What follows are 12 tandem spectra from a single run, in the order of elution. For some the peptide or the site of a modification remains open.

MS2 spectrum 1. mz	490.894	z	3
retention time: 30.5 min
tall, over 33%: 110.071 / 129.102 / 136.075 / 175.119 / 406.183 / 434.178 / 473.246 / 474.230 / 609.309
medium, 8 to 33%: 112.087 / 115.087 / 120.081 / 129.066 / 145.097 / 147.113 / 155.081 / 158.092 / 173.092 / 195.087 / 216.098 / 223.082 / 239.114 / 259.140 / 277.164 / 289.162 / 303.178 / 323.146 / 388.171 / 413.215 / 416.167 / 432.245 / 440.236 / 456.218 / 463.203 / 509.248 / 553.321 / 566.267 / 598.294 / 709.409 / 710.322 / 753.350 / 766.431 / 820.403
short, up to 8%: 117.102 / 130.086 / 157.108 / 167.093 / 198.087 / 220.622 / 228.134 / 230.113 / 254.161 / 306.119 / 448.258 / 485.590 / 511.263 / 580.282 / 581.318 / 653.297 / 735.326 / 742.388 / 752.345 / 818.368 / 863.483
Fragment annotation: 175.12 y1 +R, 289.16 y3 +GG, 509.25 y5 +GY, 566.27 y6 +G, 653.30 y7 +S, 710.32 y8 +G, 254.16 b2 +RP, 511.26 b4 +EQ, 598.29 b5 +S, 157.11 y1-H2O, 158.09 y1-NH3, 580.28 b5-H2O, 112.09 immonium R-NH3, 136.08 immonium Y
Assignment: RPEQSYGSGGYGGR - 99%
Share of listed intensity explained: 19%
Likely also present: RPPGSNPGGVLHQR, charge 3, m/z 491.27; its peaks: 303.18 y2, 440.24 y3, 553.32 y4, 609.31 b6, 709.41 y6, 766.43 y7, 820.40 b9, 863.48 y8

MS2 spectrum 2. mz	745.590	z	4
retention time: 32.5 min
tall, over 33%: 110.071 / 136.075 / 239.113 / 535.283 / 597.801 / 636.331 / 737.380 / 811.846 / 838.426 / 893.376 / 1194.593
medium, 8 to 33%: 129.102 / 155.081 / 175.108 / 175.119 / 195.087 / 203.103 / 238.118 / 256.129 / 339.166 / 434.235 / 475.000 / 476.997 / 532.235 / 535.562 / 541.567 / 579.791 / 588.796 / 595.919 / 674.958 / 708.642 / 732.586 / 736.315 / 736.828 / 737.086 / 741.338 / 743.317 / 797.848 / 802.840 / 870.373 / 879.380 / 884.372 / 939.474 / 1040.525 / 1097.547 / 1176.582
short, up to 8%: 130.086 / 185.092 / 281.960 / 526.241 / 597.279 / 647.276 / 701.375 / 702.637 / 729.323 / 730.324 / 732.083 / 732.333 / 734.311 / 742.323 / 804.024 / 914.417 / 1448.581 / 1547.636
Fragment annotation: 175.12 y1 +R, 434.24 y4 +GTT, 535.28 y5 +T, 636.33 y6 +T, 737.38 y7 +T, 838.43 y8 +T, 939.47 y9 +T, 1040.53 y10 +T, 1097.55 y11 +G, 1194.59 y12 +P, 597.80 y12²⁺, 914.42 y25³⁺, 239.11 b2 +HT, 526.24 b5 +VGM, 597.28 b6 +A, 743.32 b13²⁺, 811.85 b14²⁺ +H, 541.57 b14³⁺, 893.38 b15²⁺ +Y, 595.92 b15³⁺, 647.28 b17³⁺ +PG, 1176.58 y12-H2O, 588.80 y12-H2O²⁺, 734.31 b13-H2O²⁺, 802.84 b14-H2O²⁺, 884.37 b15-H2O²⁺, 741.34 prec-NH3⁴⁺, 155.08 internal PG, 175.11 internal TT-CO, 185.09 internal TT-H2O, 203.10 internal TT, 238.12 internal PGT-H2O, 256.13 internal PGT, 110.07 immonium H, 136.08 immonium Y
Assignment: HTVGMATEEEDREHYPGTTTTTTGTTR - 99%
Share of listed intensity explained: 75%

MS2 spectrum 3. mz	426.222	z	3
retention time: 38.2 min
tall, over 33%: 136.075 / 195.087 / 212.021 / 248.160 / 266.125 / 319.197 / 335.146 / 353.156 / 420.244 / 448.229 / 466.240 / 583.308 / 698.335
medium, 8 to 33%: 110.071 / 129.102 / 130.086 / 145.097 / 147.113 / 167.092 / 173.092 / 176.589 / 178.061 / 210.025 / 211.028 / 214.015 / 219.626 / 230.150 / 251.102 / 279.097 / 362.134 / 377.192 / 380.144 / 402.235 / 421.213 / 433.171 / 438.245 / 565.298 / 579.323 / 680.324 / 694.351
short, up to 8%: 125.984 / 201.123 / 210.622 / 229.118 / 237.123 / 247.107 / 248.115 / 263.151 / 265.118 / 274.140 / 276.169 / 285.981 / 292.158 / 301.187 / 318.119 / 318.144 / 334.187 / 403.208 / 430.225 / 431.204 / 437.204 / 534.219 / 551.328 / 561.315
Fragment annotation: 147.11 y1 +K, 248.16 y2 +T, 319.20 y3 +A, 420.24 y4 +T, 583.31 y5 +Y, 292.16 y5²⁺, 698.34 y6 +D, 195.09 b2 +GH, 266.13 b3 +A, 353.16 b4 +S, 466.24 b5 +L, 579.32 b6 +L, 694.35 b7 +D, 129.10 y1-H2O, 130.09 y1-NH3, 230.15 y2-H2O, 301.19 y3-H2O, 402.24 y4-H2O, 565.30 y5-H2O, 680.32 y6-H2O, 248.12 b3-H2O, 335.15 b4-H2O, 448.23 b5-H2O, 561.32 b6-H2O, 167.09 a2, 438.25 a5, 551.33 a6, 145.10 internal TA-CO, 173.09 internal TA, 201.12 internal SL, 229.12 internal LD, 237.12 internal YT-CO, 247.11 internal YT-H2O, 251.10 internal DY-CO, 265.12 internal YT, 274.14 internal TAT, 279.10 internal DY, 362.13 internal DYT-H2O, 380.14 internal DYT, 437.20 internal YTAT, 110.07 immonium H, 136.08 immonium Y
Assignment: GHASLLDYTATK - 99%
Share of listed intensity explained: 80%

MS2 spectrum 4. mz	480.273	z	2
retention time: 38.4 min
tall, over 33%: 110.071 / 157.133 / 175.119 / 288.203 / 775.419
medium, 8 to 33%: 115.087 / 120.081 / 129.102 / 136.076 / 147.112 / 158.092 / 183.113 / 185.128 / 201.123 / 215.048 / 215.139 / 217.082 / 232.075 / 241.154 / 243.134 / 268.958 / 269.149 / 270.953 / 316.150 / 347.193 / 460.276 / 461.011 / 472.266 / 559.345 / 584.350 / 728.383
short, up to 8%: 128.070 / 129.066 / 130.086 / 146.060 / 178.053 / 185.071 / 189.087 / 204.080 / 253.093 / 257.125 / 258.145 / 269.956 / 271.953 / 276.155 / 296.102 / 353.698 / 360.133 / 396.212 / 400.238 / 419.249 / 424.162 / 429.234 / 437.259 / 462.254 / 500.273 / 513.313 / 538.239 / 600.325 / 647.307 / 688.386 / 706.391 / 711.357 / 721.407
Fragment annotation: 147.11 y1 +K, 276.16 y2 +E, 347.19 y3 +A, 460.28 y4 +I, 559.35 y5 +V, 688.39 y6 +E, 775.42 y7 +S, 185.13 b2 +AL, 500.27 b5 +SEV, 129.10 y1-H2O, 130.09 y1-NH3, 258.15 y2-H2O, 157.13 a2, 316.15 internal SEV, 429.23 internal LSEV
Assignment: ALSEVIAEK - 99%
Share of listed intensity explained: 36%

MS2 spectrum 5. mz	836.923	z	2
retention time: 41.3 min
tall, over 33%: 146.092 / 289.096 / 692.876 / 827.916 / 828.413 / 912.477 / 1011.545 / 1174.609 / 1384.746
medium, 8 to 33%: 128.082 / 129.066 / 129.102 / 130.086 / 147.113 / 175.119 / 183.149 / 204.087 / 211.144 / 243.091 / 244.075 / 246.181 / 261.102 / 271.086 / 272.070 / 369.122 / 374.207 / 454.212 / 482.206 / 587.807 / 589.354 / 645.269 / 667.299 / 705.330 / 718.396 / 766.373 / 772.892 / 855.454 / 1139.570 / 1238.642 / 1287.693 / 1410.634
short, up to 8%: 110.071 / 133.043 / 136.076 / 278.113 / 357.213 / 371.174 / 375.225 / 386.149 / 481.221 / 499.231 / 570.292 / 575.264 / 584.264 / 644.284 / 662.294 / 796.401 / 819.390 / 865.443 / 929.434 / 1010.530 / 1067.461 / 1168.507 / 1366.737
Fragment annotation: 147.11 y1 +K, 246.18 y2 +V, 375.23 y3 +E, 589.35 y5 +TL, 718.40 y6 +E, 855.45 y7 +H, 912.48 y8 +G, 1011.55 y9 +V, 1174.61 y10 +Y, 587.81 y10²⁺, 1287.69 y11 +L, 1384.75 y12 +P, 692.88 y12²⁺, 772.89 y13²⁺ +C(+57.02), 289.10 b2 +QC(+57.02), 386.15 b3 +P, 499.23 b4 +L, 662.29 b5 +Y, 129.10 y1-H2O, 130.09 y1-NH3, 357.21 y3-H2O, 1366.74 y12-H2O, 271.09 b2-H2O, 272.07 b2-NH3, 369.12 b3-NH3, 481.22 b4-H2O, 482.21 b4-NH3, 644.28 b5-H2O, 645.27 b5-NH3, 1067.46 b9-NH3, 1168.51 b10-NH3, 584.26 b10-H2O²⁺, 1410.63 b12-NH3, 705.33 b12-H2O²⁺, 261.10 a2, 827.92 prec-H2O²⁺, 828.41 prec-NH3²⁺, 183.15 internal PL-CO, 211.14 internal PL, 371.17 internal C(+57.02)PL, 374.21 internal PLY, 110.07 immonium H, 133.04 immonium C(cam), 136.08 immonium Y
Assignment: QC(+57.02)PLYVGHETLEVK - 99%
Share of listed intensity explained: 77%

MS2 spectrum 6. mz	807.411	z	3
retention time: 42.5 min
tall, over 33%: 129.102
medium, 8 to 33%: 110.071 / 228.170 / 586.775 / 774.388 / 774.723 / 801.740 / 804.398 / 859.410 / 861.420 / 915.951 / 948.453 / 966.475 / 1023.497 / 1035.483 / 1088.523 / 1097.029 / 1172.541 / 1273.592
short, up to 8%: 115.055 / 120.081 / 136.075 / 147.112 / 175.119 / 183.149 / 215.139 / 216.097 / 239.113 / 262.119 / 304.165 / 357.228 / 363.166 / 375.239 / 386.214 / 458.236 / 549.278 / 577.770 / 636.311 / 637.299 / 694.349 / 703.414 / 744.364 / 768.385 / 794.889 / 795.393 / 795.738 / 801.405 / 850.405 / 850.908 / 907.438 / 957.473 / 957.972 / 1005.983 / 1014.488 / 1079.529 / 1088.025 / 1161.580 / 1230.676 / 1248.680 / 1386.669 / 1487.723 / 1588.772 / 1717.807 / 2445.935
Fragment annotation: 175.12 y1 +R, 386.21 y4 +GGP, 549.28 y5 +Y, 636.31 y6 +S, 804.40 y8 +PA, 861.42 y9 +G, 948.45 y10 +S, 1035.48 y11 +S, 1172.54 y12 +H, 586.78 y12²⁺, 1273.59 y13 +T, 637.30 y13²⁺, 1386.67 y14 +L, 1487.72 y15 +T, 744.36 y15²⁺, 1588.77 y16 +T, 794.89 y16²⁺, 1717.81 y17 +E, 859.41 y17²⁺, 915.95 y18²⁺ +I, 966.48 y19²⁺ +T, 1023.50 y20²⁺ +N, 1097.03 y21²⁺ +F, 774.39 y22³⁺ +K, 228.17 b2 +VK, 375.24 b3 +F, 703.41 b6 +NTI, 1248.68 b11, 577.77 y12-H2O²⁺, 850.41 y17-H2O²⁺, 907.44 y18-NH3²⁺, 957.47 y19-H2O²⁺, 1014.49 y20-H2O²⁺, 1088.03 y21-H2O²⁺, 1088.52 y21-NH3²⁺, 357.23 b3-H2O, 1230.68 b11-H2O, 801.41 prec-H2O³⁺, 801.74 prec-NH3³⁺, 215.14 internal TI, 216.10 internal NT, 239.11 internal TH, 262.12 internal FN, 363.17 internal FNT, 110.07 immonium H, 120.08 immonium F, 136.08 immonium Y, 774.72 y22³⁺+i, 795.39 y16²⁺+i, 850.91 y17-H2O²⁺+i, 957.97 y19-H2O²⁺+i
Assignment: VKFNTIETTLTHSSGPASYGGPR - 99%
Share of listed intensity explained: 74%

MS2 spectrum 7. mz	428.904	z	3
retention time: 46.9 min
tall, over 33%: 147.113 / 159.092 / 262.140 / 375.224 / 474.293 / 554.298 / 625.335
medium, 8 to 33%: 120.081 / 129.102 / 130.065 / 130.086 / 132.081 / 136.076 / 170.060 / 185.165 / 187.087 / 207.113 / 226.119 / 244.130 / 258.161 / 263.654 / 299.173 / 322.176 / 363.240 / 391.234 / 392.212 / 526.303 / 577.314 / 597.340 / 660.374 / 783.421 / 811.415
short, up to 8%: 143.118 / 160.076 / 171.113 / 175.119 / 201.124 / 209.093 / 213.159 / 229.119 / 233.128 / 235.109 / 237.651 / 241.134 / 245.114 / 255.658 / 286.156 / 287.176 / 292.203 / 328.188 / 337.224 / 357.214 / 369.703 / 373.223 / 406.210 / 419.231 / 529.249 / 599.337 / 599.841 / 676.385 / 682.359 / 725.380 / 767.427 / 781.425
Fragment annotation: 147.11 y1 +K, 262.14 y2 +D, 375.22 y3 +I, 474.29 y4 +V, 237.65 y4²⁺, 419.23 y7²⁺ +HPE, 682.36 b6, 811.42 b7 +E, 406.21 b7²⁺, 129.10 y1-H2O, 130.09 y1-NH3, 244.13 y2-H2O, 245.11 y2-NH3, 357.21 y3-H2O, 783.42 a7, 328.19 internal VID, 120.08 immonium F
Assignment: KAFTHPEVIDK - 98%
Share of listed intensity explained: 39%

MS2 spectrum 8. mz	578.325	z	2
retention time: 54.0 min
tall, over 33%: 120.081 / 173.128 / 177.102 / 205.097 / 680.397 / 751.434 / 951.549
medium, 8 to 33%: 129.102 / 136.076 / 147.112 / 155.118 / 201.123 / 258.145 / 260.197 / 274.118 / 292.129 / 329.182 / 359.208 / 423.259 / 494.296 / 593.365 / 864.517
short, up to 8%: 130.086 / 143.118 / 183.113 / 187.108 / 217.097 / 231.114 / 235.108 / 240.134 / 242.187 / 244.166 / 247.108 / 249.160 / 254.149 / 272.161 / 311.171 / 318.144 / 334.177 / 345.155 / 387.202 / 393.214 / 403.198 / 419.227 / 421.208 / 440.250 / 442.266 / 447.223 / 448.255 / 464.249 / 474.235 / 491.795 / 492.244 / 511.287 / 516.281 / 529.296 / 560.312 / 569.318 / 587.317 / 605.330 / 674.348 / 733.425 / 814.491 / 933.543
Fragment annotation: 147.11 y1 +K, 260.20 y2 +L, 423.26 y3 +Y, 494.30 y4 +A, 593.37 y5 +V, 680.40 y6 +S, 751.43 y7 +A, 864.52 y8 +I, 951.55 y9 +S, 205.10 b2 +GF, 292.13 b3 +S, 129.10 y1-H2O, 130.09 y1-NH3, 242.19 y2-H2O, 733.43 y7-H2O, 933.54 y9-H2O, 274.12 b3-H2O, 387.20 b4-H2O, 177.10 a2, 569.32 prec-H2O²⁺, 173.13 internal SI-CO, 183.11 internal SI-H2O, 187.11 internal SV, 201.12 internal SI, 217.10 internal FS-H2O, 235.11 internal FS, 240.13 internal ASV-H2O, 254.15 internal SIA-H2O, 258.15 internal ASV, 272.16 internal SIA, 329.18 internal ASVA, 334.18 internal VAY, 419.23 internal FSIA, 421.21 internal SVAY, 120.08 immonium F, 136.08 immonium Y
Assignment: GFSIASVAYLK - 99%
Share of listed intensity explained: 86%

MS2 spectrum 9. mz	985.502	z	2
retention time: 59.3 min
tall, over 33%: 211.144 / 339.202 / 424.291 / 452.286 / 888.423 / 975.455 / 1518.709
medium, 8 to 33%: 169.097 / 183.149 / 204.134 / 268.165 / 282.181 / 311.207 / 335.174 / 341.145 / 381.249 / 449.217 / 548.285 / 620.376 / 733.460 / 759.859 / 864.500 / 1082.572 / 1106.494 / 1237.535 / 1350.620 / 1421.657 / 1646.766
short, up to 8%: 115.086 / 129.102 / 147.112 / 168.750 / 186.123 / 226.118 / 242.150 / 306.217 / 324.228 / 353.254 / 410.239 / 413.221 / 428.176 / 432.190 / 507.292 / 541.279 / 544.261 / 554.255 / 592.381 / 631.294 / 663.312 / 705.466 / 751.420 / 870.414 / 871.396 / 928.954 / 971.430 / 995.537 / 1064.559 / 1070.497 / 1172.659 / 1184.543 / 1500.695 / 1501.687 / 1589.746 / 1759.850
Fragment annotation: 147.11 y1 +K, 204.13 y2 +G, 335.17 y3 +M, 449.22 y4 +N, 548.29 y5 +V, 663.31 y6 +D, 888.42 y8 +PQ, 975.46 y9 +S, 1106.49 y10 +M, 1237.54 y11 +M, 1350.62 y12 +L, 1421.66 y13 +A, 1518.71 y14 +P, 759.86 y14²⁺, 1589.75 y15 +A, 1646.77 y16 +G, 1759.85 y17 +L, 928.95 y18²⁺ +P, 211.14 b2 +LP, 324.23 b3 +L, 381.25 b4 +G, 452.29 b5 +A, 620.38 b7 +PA, 733.46 b8 +L, 864.50 b9 +M, 995.54 b10 +M, 1082.57 b11 +S, 129.10 y1-H2O, 186.12 y2-H2O, 432.19 y4-NH3, 870.41 y8-H2O, 871.40 y8-NH3, 1500.70 y14-H2O, 1501.69 y14-NH3, 306.22 b3-H2O, 1064.56 b11-H2O, 183.15 a2, 353.25 a4, 424.29 a5, 592.38 a7, 705.47 a8, 169.10 internal AP, 226.12 internal PQ, 242.15 internal LGA, 268.17 internal PLG, 282.18 internal PAL, 339.20 internal PLGA, 341.15 internal PQD, 413.22 internal PALM, 428.18 internal SPQD, 507.29 internal PLGAPA, 544.26 internal PALMM, 554.26 internal PQDVN, 631.29 internal PALMMS
Assignment: LPLGAPALMMSPQDVNMGK - 99%
Share of listed intensity explained: 94%

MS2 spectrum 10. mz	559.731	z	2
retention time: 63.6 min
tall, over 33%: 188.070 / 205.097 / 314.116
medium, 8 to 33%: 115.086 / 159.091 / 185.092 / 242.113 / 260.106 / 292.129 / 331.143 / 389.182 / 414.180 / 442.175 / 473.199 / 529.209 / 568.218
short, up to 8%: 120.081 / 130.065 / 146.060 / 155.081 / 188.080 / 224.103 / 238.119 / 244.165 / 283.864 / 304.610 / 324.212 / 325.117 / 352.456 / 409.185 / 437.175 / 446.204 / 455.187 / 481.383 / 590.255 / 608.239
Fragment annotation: 205.10 y1 +W, 292.13 y2 +S, 389.18 y3 +P, 446.20 y4 +G, 590.26 y6 +GS, 314.12 b3 +(-17.03)-QAM, 442.18 b4 +Q, 529.21 b5 +S, 568.22 b6-H2O, 155.08 a2, 414.18 a4, 185.09 internal PS, 224.10 internal SGP-H2O, 242.11 internal SGP, 260.11 internal MQ, 331.14 internal AMQ, 159.09 immonium W
Assignment: (-17.03)-QAMQSGSGPSW - 99%
Share of listed intensity explained: 56%

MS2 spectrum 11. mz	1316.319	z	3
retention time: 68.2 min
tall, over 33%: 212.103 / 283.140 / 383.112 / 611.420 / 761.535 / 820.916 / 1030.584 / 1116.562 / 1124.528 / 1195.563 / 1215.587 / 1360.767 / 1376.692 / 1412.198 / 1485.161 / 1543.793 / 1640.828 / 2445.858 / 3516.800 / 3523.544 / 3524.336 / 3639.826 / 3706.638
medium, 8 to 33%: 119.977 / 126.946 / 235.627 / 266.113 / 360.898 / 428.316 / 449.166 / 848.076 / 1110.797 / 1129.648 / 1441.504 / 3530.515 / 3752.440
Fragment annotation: 1116.56 y10, 1640.83 y15, 820.92 y15²⁺, 1376.69 y26²⁺, 1412.20 y27²⁺ +A, 212.10 b2 +NP, 283.14 b3 +A, 1124.53 b10, 1195.56 b11 +A, 266.11 b3-NH3
Assignment: NPAYSDTLYVAPLIGPDTVSTMPDQALEAFIDHGTVK - 60%

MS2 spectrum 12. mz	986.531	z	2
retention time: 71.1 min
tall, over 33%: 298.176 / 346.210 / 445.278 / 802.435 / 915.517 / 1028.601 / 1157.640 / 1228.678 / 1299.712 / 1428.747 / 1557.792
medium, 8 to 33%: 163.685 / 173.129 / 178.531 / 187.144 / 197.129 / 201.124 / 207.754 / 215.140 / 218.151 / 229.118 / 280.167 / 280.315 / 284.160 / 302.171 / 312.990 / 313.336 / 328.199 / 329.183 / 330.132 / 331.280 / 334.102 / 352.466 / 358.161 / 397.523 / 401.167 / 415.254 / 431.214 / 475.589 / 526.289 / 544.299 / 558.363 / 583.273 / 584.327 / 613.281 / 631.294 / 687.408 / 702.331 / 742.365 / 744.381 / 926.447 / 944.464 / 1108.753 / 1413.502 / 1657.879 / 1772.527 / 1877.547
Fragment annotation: 218.15 y2 +AK, 346.21 y3 +Q, 445.28 y4 +V, 558.36 y5 +L, 687.41 y6 +E, 802.44 y7 +D, 915.52 y8 +I, 1028.60 y9 +L, 1157.64 y10 +E, 1228.68 y11 +A, 1299.71 y12 +A, 1428.75 y13 +E, 1557.79 y14 +E, 215.14 b2 +IT, 415.25 b4 +TV, 544.30 b5 +E, 744.38 b7 +EA, 944.46 b9 +AE, 201.12 y2-NH3, 328.20 y3-H2O, 329.18 y3-NH3, 197.13 b2-H2O, 298.18 b3-H2O, 526.29 b5-H2O, 926.45 b9-H2O, 187.14 a2, 229.12 internal VE, 284.16 internal TTV-H2O, 302.17 internal TTV, 330.13 internal EEA, 358.16 internal VEE, 401.17 internal EEAA, 431.21 internal TTVE
Assignment: ITTVEEAAELIDELVQAK - 99%
Share of listed intensity explained: 78%

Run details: The sample: organism: Brassica napus; material: rapeseed protein isolate; extract: alkaline extraction, acid precipitation, soluble at pH 7.2, ultrafiltration 3 kDa. Protease: trypsin. Recorded with HCD fragmentation (instrument: Orbitrap Exploris 480).